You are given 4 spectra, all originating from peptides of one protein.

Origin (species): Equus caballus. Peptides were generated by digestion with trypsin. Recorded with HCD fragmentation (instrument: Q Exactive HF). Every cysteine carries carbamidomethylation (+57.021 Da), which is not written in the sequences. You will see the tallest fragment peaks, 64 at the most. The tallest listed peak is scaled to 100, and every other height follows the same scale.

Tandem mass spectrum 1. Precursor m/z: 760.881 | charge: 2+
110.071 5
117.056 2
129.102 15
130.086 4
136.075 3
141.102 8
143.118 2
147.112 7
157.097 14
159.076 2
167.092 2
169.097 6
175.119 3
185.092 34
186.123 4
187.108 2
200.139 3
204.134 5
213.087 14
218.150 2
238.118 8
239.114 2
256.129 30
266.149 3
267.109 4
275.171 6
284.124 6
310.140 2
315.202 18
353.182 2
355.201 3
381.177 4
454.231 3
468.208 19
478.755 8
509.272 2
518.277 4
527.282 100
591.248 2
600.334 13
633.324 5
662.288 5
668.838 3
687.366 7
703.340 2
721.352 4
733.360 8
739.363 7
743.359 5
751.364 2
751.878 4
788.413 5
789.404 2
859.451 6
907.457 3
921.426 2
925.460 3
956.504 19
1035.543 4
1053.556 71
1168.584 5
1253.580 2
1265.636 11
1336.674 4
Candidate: SPAPDPPATSPSTPAK [near certain]
Annotated peaks: 147.112 = y1, 218.150 = y2, 315.202 = y3, 600.334 = y6, 687.366 = y7, 788.413 = y8, 859.451 = y9, 956.504 = y10, 478.755 = y10(2+), 1053.556 = y11, 527.282 = y11(2+), 1168.584 = y12, 1265.636 = y13, 633.324 = y13(2+), 1336.674 = y14, 668.838 = y14(2+), 185.092 = b2, 256.129 = b3, 353.182 = b4, 468.208 = b5, 921.426 = b10, 129.102 = y1-H2O, 130.086 = y1-NH3, 200.139 = y2-H2O, 1035.543 = y11-H2O, 518.277 = y11-H2O(2+), 238.118 = b3-H2O, 157.097 = a2, 751.878 = precursor-H2O(2+), 141.102 = internal-PA-CO, 169.097 = internal-PA, 213.087 = internal-PD, 266.149 = internal-PAP, 284.124 = internal-APD, 310.140 = internal-PDP, 381.177 = internal-PAPD, 454.231 = internal-PPATS

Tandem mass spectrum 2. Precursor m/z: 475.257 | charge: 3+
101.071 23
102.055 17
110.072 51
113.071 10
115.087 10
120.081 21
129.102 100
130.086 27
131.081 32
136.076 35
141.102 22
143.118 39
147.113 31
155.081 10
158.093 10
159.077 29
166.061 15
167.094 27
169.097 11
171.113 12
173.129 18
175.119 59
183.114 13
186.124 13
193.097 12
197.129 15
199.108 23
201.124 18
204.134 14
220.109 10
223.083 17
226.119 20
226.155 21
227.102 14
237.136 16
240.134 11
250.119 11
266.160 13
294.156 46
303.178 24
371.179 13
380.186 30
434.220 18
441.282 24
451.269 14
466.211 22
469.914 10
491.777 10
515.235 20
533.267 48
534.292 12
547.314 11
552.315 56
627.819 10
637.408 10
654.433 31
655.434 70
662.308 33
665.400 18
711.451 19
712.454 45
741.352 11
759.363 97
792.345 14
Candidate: KPTPQIPETEQR [near certain]
Annotated peaks: 175.119 = y1, 303.178 = y2, 533.267 = y4, 662.308 = y5, 759.363 = y6, 380.186 = y6(2+), 226.155 = b2, 552.315 = b5, 665.400 = b6, 158.093 = y1-NH3, 741.352 = y6-H2O, 371.179 = y6-H2O(2+), 637.408 = a6, 101.071 = Q immonium, 102.055 = E immonium

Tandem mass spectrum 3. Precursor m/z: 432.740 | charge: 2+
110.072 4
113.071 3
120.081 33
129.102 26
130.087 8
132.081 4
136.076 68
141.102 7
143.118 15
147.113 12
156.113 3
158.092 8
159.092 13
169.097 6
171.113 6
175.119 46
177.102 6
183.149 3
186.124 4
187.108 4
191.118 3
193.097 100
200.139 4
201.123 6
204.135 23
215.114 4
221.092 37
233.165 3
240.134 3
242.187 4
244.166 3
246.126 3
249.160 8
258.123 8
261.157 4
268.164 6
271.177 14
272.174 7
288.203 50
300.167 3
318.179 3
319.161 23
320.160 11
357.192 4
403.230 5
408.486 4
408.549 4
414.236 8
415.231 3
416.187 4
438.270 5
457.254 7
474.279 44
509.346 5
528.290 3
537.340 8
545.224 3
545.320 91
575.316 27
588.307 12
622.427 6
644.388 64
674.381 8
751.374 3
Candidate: GYVAWLR [very likely]
Annotated peaks: 175.119 = y1, 288.203 = y2, 474.279 = y3, 545.320 = y4, 644.388 = y5, 221.092 = b2, 320.160 = b3, 158.092 = y1-NH3, 271.177 = y2-NH3, 457.254 = y3-NH3, 528.290 = y4-NH3, 193.097 = a2, 143.118 = internal-VA-CO, 171.113 = internal-VA, 258.123 = internal-AW, 357.192 = internal-VAW, 136.076 = Y immonium, 159.092 = W immonium

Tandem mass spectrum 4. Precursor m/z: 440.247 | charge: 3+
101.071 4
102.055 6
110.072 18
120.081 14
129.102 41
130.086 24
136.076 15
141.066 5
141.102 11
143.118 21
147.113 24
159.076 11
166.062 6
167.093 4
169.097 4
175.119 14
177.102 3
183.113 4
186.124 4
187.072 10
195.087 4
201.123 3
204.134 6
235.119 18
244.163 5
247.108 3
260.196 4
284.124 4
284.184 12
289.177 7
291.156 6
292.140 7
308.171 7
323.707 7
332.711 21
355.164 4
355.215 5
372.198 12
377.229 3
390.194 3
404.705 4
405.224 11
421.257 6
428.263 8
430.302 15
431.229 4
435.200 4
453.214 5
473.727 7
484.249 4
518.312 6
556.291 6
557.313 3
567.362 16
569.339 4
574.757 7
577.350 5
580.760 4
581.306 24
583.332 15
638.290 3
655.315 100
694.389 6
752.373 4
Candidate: SGARPADPHGLLK [near certain]
Annotated peaks: 147.113 = y1, 260.196 = y2, 430.302 = y4, 567.362 = y5, 284.184 = y5(2+), 332.711 = y6(2+), 372.198 = b4, 655.315 = b7, 752.373 = b8, 473.727 = b10(2+), 129.102 = y1-H2O, 130.086 = y1-NH3, 638.290 = b7-NH3, 284.124 = internal-PAD, 292.140 = internal-PHG, 308.171 = internal-HGL, 405.224 = internal-PHGL, 421.257 = internal-HGLL, 518.312 = internal-PHGLL, 110.072 = H immonium

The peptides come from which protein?
MYB binding protein 1a (MYBBP1A, A0A9L0STM6).